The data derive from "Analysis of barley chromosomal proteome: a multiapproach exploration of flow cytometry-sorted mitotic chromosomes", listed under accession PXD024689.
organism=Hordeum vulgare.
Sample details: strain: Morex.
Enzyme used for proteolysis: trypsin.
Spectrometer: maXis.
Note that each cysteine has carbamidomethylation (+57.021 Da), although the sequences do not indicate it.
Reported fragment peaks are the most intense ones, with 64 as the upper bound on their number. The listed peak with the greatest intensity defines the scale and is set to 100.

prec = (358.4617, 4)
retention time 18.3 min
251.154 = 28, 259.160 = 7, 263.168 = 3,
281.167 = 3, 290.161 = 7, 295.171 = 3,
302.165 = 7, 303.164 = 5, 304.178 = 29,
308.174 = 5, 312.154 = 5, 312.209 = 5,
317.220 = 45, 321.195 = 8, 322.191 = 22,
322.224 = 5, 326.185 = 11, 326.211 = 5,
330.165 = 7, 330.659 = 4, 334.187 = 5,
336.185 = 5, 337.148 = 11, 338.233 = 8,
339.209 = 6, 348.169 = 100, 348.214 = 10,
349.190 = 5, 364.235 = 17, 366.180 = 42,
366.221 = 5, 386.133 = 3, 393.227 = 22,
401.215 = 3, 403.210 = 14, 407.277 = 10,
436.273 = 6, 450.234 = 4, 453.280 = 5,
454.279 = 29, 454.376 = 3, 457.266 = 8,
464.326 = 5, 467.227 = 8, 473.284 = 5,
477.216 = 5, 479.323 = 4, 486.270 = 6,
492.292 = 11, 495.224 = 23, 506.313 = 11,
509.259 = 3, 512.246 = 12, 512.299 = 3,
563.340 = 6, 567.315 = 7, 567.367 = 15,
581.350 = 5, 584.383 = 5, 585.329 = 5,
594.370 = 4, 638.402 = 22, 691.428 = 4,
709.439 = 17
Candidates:
- HLDEKVAALHLGK (firm)
Modifications: none
Formula: C64H107N19O18
Monoisotopic mass: 1429.8041 Da
Mass error: +9.4 ppm
Cleavages seen: 8 of 12
Ion assignments: 348.169: b3-H2O, 317.220: y3, 366.180: b3, 454.279: y4, 251.154: b2, 495.224: b4, 393.227: internal AALH, 638.402: y6, 322.191: internal ALH, 709.439: y7, 364.235: internal LHL, 567.367: y5, 467.227: a4, 436.273: y4-H2O, 477.216: b4-H2O, 308.174: internal HLG